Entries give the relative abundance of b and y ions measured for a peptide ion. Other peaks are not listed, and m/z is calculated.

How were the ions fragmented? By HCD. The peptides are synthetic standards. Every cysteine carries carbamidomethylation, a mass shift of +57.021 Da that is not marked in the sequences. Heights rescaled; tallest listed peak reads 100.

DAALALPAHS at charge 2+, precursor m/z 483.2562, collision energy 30
106.050, 11 [y1]
187.071, 67 [b2]
243.109, 27 [y2]
258.108, 100 [b3]
262.645, 1 [y5^2+]
314.146, 4 [y3]
354.706, 5 [y7^2+]
371.193, 20 [b4]
411.199, 100 [y4]
430.735, 2 [b9^2+]
442.230, 15 [b5]
524.283, 46 [y5]
555.314, 2 [b6]
595.320, 77 [y6]
708.404, 34 [y7]
779.441, 16 [y8]
850.478, 1 [y9]

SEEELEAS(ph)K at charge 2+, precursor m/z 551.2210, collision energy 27
147.113, 5 [y1]
217.082, 100 [b2]
314.111, 4 [y2]
346.124, 19 [b3]
385.148, 5 [y3]
475.167, 12 [b4]
514.191, 9 [y4]
588.251, 4 [b5]
627.275, 20 [y5]
717.294, 2 [b6]
756.318, 18 [y6]
885.360, 58 [y7]

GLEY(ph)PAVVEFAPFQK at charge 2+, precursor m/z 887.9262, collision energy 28
147.113, 3 [y1]
171.113, 16 [b2]
300.155, 21 [b3]
519.293, 43 [y4]
543.185, 24 [b4]
590.330, 14 [y5]
616.837, 9 [y11^2+]
640.238, 2 [b5]
737.398, 15 [y6]
738.352, 2 [y12^2+]
810.343, 11 [b7]
866.441, 25 [y7]
965.509, 34 [y8]
1064.578, 11 [y9]
1135.615, 4 [y10]
1232.667, 100 [y11]
1475.697, 8 [y12]

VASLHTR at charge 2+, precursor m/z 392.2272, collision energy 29
171.113, 30 [b2]
175.119, 28 [y1]
258.145, 7 [b3]
263.658, 10 [y4^2+]
276.167, 31 [y2]
307.174, 24 [y5^2+]
342.693, 34 [y6^2+]
371.229, 4 [b4]
413.226, 33 [y3]
526.310, 19 [y4]
613.342, 100 [y5]
684.379, 62 [y6]

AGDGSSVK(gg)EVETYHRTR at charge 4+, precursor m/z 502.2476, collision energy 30
129.066, 21 [b2]
175.119, 4 [y1]
244.093, 6 [b3]
285.167, 1 [y4^2+]
301.114, 2 [b4]
366.699, 2 [y5^2+]
408.696, 1 [b8^2+]
417.222, 15 [y6^2+]
475.178, 2 [b6]
478.248, 16 [y10^3+]
481.744, 32 [y7^2+]
511.271, 11 [y11^3+]
531.278, 50 [y8^2+]
540.281, 14 [y12^3+]
569.292, 15 [y13^3+]
588.299, 23 [y14^3+]
595.799, 100 [y9^2+]
626.642, 28 [y15^3+]
645.649, 28 [y16^3+]
716.868, 75 [y10^2+]
732.390, 6 [y5]
766.402, 27 [y11^2+]
809.918, 38 [y12^2+]
816.385, 3 [b8]
853.434, 10 [y13^2+]
881.945, 15 [y14^2+]
945.427, 3 [b9]